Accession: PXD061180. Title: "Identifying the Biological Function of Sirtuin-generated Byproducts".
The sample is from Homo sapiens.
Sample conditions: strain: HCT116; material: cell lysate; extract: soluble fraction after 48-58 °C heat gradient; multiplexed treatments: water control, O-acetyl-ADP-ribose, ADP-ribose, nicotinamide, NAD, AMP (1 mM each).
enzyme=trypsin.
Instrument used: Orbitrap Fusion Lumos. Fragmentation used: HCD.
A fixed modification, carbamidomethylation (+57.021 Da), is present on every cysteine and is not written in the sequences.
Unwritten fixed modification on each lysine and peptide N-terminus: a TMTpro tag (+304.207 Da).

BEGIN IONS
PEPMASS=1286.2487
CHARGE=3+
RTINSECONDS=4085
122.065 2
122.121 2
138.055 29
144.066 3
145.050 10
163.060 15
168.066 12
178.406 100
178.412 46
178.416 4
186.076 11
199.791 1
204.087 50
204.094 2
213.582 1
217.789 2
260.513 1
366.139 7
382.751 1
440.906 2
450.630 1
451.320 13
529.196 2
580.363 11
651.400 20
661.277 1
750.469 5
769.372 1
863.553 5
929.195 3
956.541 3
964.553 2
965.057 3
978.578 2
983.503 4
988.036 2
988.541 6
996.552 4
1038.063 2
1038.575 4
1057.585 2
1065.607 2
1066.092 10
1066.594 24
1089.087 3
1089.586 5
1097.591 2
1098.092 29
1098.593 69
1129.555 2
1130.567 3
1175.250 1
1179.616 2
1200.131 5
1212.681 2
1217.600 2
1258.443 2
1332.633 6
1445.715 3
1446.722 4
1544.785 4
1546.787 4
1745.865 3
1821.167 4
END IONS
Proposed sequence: N(HexNAc2Hex9)M(ox)TLFSDLVAEK (90%)
Modified residues: an N-glycan of composition HexNAc2Hex9 on N1 and oxidation on M2; Chemical formula: C146[13C]14H264N18[15N]4O82S; Theoretical neutral mass: 3855.7236 Da; Protein: Collagen alpha-2(VI) chain (COL6A2, P12110); Position in protein: 785-796
Marked peaks: 138.055 (HexNAc fragment) | 144.066 (HexNAc fragment) | 168.066 (HexNAc-2H2O) | 186.076 (HexNAc-H2O) | 204.087 (HexNAc) | 366.139 (HexHexNAc) | 451.320 (y1) | 580.363 (y2) | 651.400 (y3) | 750.469 (y4) | 863.553 (y5) | 978.578 (y6) | 996.552 (Y0++) | 1065.607 (y7) | 1098.092 (Y1++) | 1098.593 (Y1++ isotope) | 1129.555 (b7) | 1212.681 (y8)